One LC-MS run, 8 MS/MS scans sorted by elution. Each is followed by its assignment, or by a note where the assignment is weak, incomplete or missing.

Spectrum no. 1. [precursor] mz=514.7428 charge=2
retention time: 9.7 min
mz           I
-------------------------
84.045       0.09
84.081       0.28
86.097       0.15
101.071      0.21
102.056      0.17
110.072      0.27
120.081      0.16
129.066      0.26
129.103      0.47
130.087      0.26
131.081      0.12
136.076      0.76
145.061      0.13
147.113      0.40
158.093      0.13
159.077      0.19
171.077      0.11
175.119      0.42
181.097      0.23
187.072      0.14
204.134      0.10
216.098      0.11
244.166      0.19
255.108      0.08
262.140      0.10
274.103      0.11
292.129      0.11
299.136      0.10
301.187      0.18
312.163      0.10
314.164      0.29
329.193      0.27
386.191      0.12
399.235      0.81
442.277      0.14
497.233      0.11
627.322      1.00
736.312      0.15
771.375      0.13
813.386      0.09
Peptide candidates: {"GASGEP(+15.99)GQPGR": "medium"}
Assignments: 175.119 -> y1, 329.193 -> y3, 627.322 -> y6, 314.164 -> y6++, 813.386 -> y8, 129.066 -> b2, 216.098 -> b3, 158.093 -> y1-NH3, 255.108 -> b4-H2O, 101.071 -> a2, 274.103 -> int SGE, 299.136 -> int P(+15.99)GQ, 84.045 -> immonium E-H2O, 102.056 -> immonium E

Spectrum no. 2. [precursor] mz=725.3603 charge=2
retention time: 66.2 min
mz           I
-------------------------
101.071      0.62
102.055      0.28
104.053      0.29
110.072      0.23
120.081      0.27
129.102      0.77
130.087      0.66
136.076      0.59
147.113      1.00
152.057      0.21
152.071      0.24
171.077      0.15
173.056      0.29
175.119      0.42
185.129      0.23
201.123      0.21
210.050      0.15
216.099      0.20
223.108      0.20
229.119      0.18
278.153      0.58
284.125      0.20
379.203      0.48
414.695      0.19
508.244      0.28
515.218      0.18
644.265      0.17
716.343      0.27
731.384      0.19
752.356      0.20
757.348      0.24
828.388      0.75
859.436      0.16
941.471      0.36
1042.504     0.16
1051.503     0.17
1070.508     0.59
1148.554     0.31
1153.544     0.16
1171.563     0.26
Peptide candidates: {"NREDELAIETMK at M+1": "high"}
Protein match: Protein containing ALS2cr12 (ALS2CR12) signature (pals-33, O01622)
Protein's organism: Caenorhabditis elegans
Assignments: 147.113 -> y1, 278.153 -> y2, 379.203 -> y3, 508.244 -> y4, 515.218 -> b4, 644.265 -> b5, 757.348 -> b6, 828.388 -> b7, 414.695 -> b7++, 941.471 -> b8, 1070.508 -> b9, 1171.563 -> b10, 129.102 -> y1-H2O, 130.087 -> y1-NH3, 1153.544 -> b10-H2O, 716.343 -> parent-NH3++, 185.129 -> int LA, 102.055 -> immonium E, 104.053 -> immonium M

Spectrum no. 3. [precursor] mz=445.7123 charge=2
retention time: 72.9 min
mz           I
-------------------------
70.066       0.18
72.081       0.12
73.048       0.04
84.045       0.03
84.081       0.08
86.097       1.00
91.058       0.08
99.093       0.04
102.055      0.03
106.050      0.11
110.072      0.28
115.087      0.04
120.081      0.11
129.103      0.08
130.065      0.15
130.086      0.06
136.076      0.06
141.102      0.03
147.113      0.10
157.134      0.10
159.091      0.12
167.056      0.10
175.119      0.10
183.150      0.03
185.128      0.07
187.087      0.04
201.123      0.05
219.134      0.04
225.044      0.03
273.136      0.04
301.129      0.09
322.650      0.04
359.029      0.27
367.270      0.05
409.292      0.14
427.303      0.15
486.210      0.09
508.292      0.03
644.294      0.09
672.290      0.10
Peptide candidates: {"HYGAGWLS": "low"}
Assignments: 106.050 -> y1, 219.134 -> y2, 301.129 -> b2, 486.210 -> b5, 672.290 -> b6, 201.123 -> y2-H2O, 273.136 -> a2, 644.294 -> a6, 86.097 -> immonium L/I, 110.072 -> immonium H, 136.076 -> immonium Y, 159.091 -> immonium W

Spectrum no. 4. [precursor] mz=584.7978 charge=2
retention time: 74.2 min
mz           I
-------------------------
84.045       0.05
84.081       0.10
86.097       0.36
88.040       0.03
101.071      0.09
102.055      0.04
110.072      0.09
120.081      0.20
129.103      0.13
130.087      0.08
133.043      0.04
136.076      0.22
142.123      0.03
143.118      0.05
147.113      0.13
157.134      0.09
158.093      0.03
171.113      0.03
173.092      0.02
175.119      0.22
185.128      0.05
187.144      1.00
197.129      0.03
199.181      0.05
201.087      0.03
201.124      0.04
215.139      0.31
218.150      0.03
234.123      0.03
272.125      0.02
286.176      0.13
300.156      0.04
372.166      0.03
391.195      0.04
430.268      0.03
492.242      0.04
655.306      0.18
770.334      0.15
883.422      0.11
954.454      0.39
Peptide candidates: {"TIALDYTTDR": "high"}
Protein match: Low-density lipoprotein receptor-related protein (lrp-1, Q04833)
Protein's organism: Caenorhabditis elegans
Assignments: 175.119 -> y1, 391.195 -> y3, 492.242 -> y4, 655.306 -> y5, 770.334 -> y6, 883.422 -> y7, 954.454 -> y8, 215.139 -> b2, 286.176 -> b3, 158.093 -> y1-NH3, 197.129 -> b2-H2O, 187.144 -> a2, 157.134 -> int IA-CO, 185.128 -> int IA, 300.156 -> int ALD, 86.097 -> immonium L/I, 88.040 -> immonium D, 136.076 -> immonium Y

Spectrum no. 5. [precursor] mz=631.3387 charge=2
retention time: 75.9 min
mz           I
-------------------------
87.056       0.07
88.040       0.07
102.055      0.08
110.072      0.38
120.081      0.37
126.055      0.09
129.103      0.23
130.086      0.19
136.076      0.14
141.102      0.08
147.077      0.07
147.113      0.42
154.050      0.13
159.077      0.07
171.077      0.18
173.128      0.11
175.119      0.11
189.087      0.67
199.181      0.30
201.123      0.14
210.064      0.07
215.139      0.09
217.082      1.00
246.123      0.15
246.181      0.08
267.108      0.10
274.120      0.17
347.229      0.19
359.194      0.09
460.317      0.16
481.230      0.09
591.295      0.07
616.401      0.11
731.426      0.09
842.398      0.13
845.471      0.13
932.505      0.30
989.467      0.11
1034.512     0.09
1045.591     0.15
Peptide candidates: {"SELSNN(+0.98)GVLTVK": "high"}
Protein match: SHSP domain-containing protein (hsp-17, Q20660)
Protein's organism: Caenorhabditis elegans
Assignments: 147.113 -> y1, 246.181 -> y2, 347.229 -> y3, 460.317 -> y4, 616.401 -> y6, 731.426 -> y7, 845.471 -> y8, 932.505 -> y9, 1045.591 -> y10, 217.082 -> b2, 129.103 -> y1-H2O, 130.086 -> y1-NH3, 189.087 -> a2, 173.128 -> int LS-CO, 201.123 -> int LS, 215.139 -> int LT, 87.056 -> immonium N, 102.055 -> immonium E

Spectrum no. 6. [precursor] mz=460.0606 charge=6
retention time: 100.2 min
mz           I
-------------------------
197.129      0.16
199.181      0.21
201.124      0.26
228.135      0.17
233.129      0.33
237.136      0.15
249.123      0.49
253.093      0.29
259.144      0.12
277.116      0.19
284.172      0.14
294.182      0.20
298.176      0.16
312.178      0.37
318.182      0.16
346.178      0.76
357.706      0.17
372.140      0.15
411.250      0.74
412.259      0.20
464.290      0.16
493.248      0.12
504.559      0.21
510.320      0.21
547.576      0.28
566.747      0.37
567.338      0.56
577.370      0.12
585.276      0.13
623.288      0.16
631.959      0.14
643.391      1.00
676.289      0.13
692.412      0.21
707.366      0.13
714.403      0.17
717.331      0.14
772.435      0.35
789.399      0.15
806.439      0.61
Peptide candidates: {"HDHVLDHYDIHEELGTGAFGVVHR at M+2": "high"}
Protein match: Twitchin (unc-22, Q23551)
Protein's organism: Caenorhabditis elegans
Assignments: 312.178 -> y2, 411.250 -> y3, 510.320 -> y4, 567.338 -> y5, 284.172 -> y5++, 714.403 -> y6, 357.706 -> y6++, 253.093 -> b2, 717.331 -> b6, 566.747 -> b9++, 623.288 -> b10++, 504.559 -> b12+++, 547.576 -> b13+++, 585.276 -> b14+++, 372.140 -> b3-H2O

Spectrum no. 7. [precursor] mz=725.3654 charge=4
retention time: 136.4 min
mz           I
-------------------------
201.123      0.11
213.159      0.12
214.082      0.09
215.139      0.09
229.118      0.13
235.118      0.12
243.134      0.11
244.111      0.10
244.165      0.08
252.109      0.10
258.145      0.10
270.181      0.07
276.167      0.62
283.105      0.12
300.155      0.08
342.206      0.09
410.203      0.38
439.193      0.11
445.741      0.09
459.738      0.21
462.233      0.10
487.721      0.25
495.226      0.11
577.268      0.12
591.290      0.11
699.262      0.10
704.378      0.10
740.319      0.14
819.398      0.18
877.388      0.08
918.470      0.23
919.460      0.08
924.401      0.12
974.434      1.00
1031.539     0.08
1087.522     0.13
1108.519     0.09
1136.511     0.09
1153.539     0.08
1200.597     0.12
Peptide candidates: {"WGAPVHTQEFVSTTGVLIPHYDADTR at M+1": "fairly high"}
Protein match: Coronin-7 (pod-1, K8ESK9)
Protein's organism: Caenorhabditis elegans
Assignments: 276.167 -> y2, 462.233 -> y4, 577.268 -> y5, 740.319 -> y6, 877.388 -> y7, 439.193 -> y7++, 974.434 -> y8, 487.721 -> y8++, 1087.522 -> y9, 1200.597 -> y10, 244.111 -> b2, 1153.539 -> b10, 495.226 -> b9-NH3++, 1136.511 -> b10-NH3, 213.159 -> int VL, 235.118 -> int PH, 258.145 -> int TGV, 270.181 -> int GVL

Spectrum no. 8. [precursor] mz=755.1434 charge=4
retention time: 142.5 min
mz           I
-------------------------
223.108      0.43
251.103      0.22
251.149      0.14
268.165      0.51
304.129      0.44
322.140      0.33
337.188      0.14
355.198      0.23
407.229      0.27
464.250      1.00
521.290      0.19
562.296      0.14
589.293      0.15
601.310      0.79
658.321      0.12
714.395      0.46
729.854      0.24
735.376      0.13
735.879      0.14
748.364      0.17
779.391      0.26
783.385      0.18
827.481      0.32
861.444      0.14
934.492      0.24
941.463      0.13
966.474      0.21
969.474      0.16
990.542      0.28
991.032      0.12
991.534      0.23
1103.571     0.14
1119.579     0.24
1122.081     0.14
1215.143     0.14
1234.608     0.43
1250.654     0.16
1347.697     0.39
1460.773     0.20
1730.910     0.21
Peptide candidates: {"PVASYASVFDIHGNVILDEYLLHGPYK": "high"}
Protein match: Apyrase apy-1 (apy-1, Q19202)
Protein's organism: Caenorhabditis elegans
Assignments: 407.229 -> y3, 464.250 -> y4, 601.310 -> y5, 714.395 -> y6, 827.481 -> y7, 990.542 -> y8, 1119.579 -> y9, 1234.608 -> y10, 1347.697 -> y11, 1460.773 -> y12, 1730.910 -> y15, 934.492 -> y16++, 991.032 -> y17++, 1122.081 -> y19++, 1215.143 -> y21++, 1250.654 -> y22++, 268.165 -> b3, 355.198 -> b4, 589.293 -> b6, 729.854 -> b14++, 779.391 -> b15++, 337.188 -> b4-H2O, 658.321 -> b7-H2O, 941.463 -> b18-NH3++, 223.108 -> int SY-CO, 251.103 -> int SY, 251.149 -> int IH, 304.129 -> int ASY-H2O, 322.140 -> int ASY, 991.534 -> y17++ M+1

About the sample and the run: Species listed for the study: Caenorhabditis elegans and Homo sapiens. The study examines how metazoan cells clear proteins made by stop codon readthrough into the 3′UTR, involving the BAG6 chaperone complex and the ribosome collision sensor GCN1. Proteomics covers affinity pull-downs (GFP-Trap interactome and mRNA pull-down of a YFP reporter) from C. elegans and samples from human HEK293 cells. Proteins were proteolysed with trypsin. Spectra were acquired by HCD fragmentation; the instrument was Q Exactive HF.